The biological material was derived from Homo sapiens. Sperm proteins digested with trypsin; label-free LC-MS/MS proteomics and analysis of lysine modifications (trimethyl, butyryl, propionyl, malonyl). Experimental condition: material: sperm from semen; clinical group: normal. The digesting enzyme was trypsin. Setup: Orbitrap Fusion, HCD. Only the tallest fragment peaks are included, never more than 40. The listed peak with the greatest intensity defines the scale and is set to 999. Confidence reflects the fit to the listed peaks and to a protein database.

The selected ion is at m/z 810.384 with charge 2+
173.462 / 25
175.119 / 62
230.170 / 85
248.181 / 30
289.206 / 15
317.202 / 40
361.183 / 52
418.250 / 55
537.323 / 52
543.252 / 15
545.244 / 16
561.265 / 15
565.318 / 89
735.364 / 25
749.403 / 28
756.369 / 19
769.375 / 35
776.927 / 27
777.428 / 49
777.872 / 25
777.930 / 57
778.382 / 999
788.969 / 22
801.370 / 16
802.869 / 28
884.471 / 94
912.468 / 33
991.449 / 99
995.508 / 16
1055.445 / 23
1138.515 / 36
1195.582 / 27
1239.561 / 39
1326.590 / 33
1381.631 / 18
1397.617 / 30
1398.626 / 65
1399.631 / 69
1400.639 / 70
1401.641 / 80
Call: [TMT6plex]-STFPSYM[Oxidation]AEGER
Estimated confidence: firm
PTMs: a TMT 6/10/11-plex tag on the N-terminus and oxidation on M7 | Chemical formula: C67[13C]4H107N16[15N]O24S | Calculated mass: 1618.7500 Da | Bond coverage: 8 of 11 | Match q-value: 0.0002 | Organism: Homo sapiens | Precursor neutral mass: 1618.753 Da | Residues whose order the peaks leave open: P4-S5, A8-E9, G10-E11
Fragment matches: 175.119 is y1+, 230.170 is cleaved tag, 289.206 is a1+, 317.202 is b1+, 361.183 is y3+, 418.250 is b2+, 537.323 is a3+, 543.252 is y5-H2O+, 561.265 is y5+, 565.318 is b3+, 749.403 is b5+, 778.382 is p-CH4SO++, 801.370 is p-H2O++, 884.471 is a6+, 912.468 is b6+, 991.449 is y9-CH4SO+, 995.508 is b7-CH4SO+, 1055.445 is y9+, 1138.515 is y10-CH4SO+, 1195.582 is b9-CH4SO+, 1239.561 is y11-CH4SO+